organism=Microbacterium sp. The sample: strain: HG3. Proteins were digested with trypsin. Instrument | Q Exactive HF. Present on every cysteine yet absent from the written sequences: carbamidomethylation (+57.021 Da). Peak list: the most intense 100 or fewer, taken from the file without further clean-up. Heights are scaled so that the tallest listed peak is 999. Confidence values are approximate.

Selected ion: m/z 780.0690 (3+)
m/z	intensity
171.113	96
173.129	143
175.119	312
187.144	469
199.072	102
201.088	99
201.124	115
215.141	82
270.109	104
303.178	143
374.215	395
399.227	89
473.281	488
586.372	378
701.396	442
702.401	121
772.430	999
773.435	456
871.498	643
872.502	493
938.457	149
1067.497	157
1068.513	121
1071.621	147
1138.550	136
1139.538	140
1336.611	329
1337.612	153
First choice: LTVHDLSGDEAESLVADLVAAGR, probability 0.99
Molecular formula: C99H164N28O37
Calculated monoisotopic mass: 2337.1812 Da
Mass error: +1.7 ppm
Share of listed intensity explained: 94%
Cleavages seen: 13 of 22
Observed mass: 2337.185 Da
Residues whose order the peaks leave open: L1-T2, V3-D9, S13-L14, A21-G22
Fragment annotation:
175.119	y1
303.178	y3
374.215	y4
473.281	y5
586.372	y6
701.396	y7
772.430	y8
871.498	y9
1071.621	y11
215.141	b2
938.457	b9
1067.497	b10
1138.550	b11
1336.611	b13-H2O
187.144	a2
171.113	internal-VA
173.129	internal-TV-CO
201.088	internal-EA
201.124	internal-TV
399.227	internal-LVAD
702.401	y7+i
773.435	y8+i
872.502	y9+i
1337.612	b13-H2O+i